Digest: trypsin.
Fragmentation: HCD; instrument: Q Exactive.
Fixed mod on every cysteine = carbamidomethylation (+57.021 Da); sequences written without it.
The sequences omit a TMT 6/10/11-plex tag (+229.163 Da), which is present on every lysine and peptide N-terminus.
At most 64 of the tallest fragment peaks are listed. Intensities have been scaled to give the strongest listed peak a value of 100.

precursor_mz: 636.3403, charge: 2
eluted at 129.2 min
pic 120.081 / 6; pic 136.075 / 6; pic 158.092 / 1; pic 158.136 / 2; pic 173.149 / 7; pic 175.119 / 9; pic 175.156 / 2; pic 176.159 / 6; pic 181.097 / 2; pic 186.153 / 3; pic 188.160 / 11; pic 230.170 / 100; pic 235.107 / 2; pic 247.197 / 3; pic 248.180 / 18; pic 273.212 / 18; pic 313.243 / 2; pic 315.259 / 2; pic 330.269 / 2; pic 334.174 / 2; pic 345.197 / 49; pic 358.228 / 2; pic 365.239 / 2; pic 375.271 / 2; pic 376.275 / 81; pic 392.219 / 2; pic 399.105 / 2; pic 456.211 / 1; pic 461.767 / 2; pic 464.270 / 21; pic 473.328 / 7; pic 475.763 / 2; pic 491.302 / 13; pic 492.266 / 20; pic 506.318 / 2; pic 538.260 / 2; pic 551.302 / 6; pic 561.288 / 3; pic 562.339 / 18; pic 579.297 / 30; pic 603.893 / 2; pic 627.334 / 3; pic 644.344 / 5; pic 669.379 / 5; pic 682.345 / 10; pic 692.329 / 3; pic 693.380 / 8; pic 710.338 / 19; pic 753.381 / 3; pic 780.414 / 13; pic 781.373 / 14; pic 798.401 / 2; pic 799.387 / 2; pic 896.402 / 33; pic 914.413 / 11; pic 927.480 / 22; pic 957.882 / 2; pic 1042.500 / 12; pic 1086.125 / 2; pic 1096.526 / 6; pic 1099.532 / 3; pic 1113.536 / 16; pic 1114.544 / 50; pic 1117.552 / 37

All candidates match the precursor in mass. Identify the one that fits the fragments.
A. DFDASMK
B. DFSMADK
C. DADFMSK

B; DFSMADK. Matched b and y ions by option: 6 for A, 12 for B and 4 for C.

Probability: 0.99
Ion assignments:
* 120.081 = immonium F
* 230.170 = whole tag
* 235.107 = int(FS)
* 345.197 = b(1)
* 376.275 = y(1)
* 464.270 = a(2)
* 491.302 = y(2)
* 492.266 = b(2)
* 551.302 = a(3)
* 561.288 = b(3)-18
* 562.339 = y(3)
* 579.297 = b(3)
* 627.334 = precursor-18^2
* 682.345 = a(4)
* 692.329 = b(4)-18
* 693.380 = y(4)
* 710.338 = b(4)
* 753.381 = a(5)
* 780.414 = y(5)
* 781.373 = b(5)
* 896.402 = b(6)
* 927.480 = y(6)